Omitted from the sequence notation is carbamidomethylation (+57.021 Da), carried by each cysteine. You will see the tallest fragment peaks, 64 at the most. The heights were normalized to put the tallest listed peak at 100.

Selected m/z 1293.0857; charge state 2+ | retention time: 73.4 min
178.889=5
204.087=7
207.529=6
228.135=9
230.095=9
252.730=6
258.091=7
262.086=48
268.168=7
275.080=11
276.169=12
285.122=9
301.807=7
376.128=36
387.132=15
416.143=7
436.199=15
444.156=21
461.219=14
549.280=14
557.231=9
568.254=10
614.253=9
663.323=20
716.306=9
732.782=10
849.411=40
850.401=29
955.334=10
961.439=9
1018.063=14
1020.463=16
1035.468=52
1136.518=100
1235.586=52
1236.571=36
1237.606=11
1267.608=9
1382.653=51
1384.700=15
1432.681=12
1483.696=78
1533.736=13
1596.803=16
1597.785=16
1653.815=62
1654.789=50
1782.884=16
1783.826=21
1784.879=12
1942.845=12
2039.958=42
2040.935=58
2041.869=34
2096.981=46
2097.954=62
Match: TCNLGPCEGLTFVTGEWNLCTR 99%
Chemical formula: C109H169N31O36S3 | Calculated monoisotopic mass: 2584.1509 Da | Matched intensity: 60% | Cleavages seen: 17 of 21 | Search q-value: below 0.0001
Fragment ions: {"1136.518": "y(9)", "1483.696": "y(12)", "1653.815": "y(14)", "1235.586": "y(10)", "1035.468": "y(8)", "1382.653": "y(11)", "262.086": "b(2)", "2096.981": "y(18)", "2039.958": "y(17)", "849.411": "y(6)", "376.128": "b(3)", "444.156": "int. GPCE", "663.323": "y(5)", "1020.463": "y(17)(2+)", "1596.803": "y(13)", "387.132": "int. PCE", "436.199": "y(3)", "549.280": "y(4)", "1942.845": "y(16)", "276.169": "y(2)", "275.080": "int. CN", "228.135": "int. NL", "230.095": "int. PC-CO", "268.168": "int. LGP", "258.091": "int. PC"}

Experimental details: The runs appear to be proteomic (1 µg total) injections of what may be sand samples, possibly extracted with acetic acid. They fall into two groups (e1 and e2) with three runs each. The digestion used trypsin. For these spectra the fragmentation method was HCD.